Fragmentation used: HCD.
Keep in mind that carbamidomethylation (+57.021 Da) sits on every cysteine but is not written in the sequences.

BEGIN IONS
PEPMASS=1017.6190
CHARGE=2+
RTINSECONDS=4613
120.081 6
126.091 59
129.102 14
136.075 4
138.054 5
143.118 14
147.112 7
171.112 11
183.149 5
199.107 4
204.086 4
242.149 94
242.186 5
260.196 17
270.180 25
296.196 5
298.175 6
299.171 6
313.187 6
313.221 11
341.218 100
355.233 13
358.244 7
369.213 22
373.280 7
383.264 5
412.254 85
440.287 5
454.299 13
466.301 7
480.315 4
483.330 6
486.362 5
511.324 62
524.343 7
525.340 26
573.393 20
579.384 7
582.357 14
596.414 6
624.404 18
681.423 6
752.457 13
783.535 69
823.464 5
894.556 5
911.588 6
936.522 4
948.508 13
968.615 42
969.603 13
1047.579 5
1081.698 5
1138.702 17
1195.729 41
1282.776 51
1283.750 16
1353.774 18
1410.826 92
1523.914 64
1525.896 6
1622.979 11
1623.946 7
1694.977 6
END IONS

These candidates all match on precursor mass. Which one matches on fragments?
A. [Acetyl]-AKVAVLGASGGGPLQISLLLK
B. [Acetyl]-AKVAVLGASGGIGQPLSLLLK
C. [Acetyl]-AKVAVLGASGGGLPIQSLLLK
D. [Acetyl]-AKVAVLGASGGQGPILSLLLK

(B)
Matching b and y ions: 19 for A, 22 for B, 20 for C and 19 for D.

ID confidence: 0.99
Fragment assignments: 129.102 y1-H2O; 143.118 int(VA-CO); 147.112 y1; 171.112 int(VA); 242.149 b2; 242.186 y2-H2O; 260.196 y2; 270.180 int(VAV); 298.175 int(PLS); 299.171 int(IGQ); 313.221 a3; 341.218 b3; 373.280 y3; 383.264 int(VAVL); 412.254 b4; 483.330 a5; 486.362 y4; 511.324 b5; 524.343 int(PLSLL); 573.393 y5; 596.414 a6; 624.404 b6; 681.423 b7; 752.457 b8; 783.535 y7; 894.556 y8-NH3; 911.588 y8; 936.522 b11-NH3; 968.615 y9; 1081.698 y10; 1138.702 y11; 1195.729 y12; 1282.776 y13; 1410.826 y15; 1523.914 y16; 1622.979 y17